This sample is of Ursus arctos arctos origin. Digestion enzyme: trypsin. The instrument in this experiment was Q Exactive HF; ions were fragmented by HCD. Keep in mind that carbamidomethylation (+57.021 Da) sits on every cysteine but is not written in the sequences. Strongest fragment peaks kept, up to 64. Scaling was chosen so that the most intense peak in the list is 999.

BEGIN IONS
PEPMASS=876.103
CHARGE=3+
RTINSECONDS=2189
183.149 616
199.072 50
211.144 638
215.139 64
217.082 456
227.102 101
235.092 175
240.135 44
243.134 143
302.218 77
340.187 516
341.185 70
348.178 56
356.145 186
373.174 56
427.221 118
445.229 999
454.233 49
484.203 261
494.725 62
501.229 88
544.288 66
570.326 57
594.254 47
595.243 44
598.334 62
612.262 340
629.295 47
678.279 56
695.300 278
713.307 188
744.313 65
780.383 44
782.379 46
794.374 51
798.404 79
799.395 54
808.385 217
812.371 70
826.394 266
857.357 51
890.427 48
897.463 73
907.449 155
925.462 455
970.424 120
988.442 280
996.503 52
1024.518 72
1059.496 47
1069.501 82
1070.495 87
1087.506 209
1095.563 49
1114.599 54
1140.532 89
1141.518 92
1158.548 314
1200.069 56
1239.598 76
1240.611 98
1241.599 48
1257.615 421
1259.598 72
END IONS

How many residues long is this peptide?
Number of residues: 23.

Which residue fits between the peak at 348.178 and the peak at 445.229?
Taking the difference yields 97.051, in agreement with proline (P), residue mass 97.053.

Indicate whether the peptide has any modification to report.
No, none to report.

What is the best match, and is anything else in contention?
EKENQDMLVAVPEEQQTLVPLES
Probability correct: 99%

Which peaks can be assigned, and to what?
235.09 → y(2)
348.18 → y(3)
445.23 → y(4)
501.23 → b(4)
629.30 → b(5)
744.31 → b(6)
988.44 → b(8)
494.73 → b(8)++
1087.51 → b(9)
1158.55 → b(10)
1257.62 → b(11)
217.08 → y(2)-H2O
427.22 → y(4)-H2O
240.14 → b(2)-H2O
484.20 → b(4)-NH3
612.26 → b(5)-NH3
857.36 → b(7)-H2O
970.42 → b(8)-H2O
1069.50 → b(9)-H2O
1070.50 → b(9)-NH3
1140.53 → b(10)-H2O
1141.52 → b(10)-NH3
1239.60 → b(11)-H2O
183.15 → internal-PL-CO
211.14 → internal-PL
215.14 → internal-TL
227.10 → internal-PE
243.13 → internal-LE
340.19 → internal-PLE
356.15 → internal-PEE
713.31 → internal-PEEQQT
1240.61 → b(11)-H2O M+1

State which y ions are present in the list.
y2, y3 and y4.

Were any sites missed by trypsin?
The enzyme failed to cut after K2, giving a count of 1.

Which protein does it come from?
Apolipoprotein A-IV (APOA4, A0A452S0P4, Ursus americanus), residues 360 to 382; number of other genes with the same peptide: 1.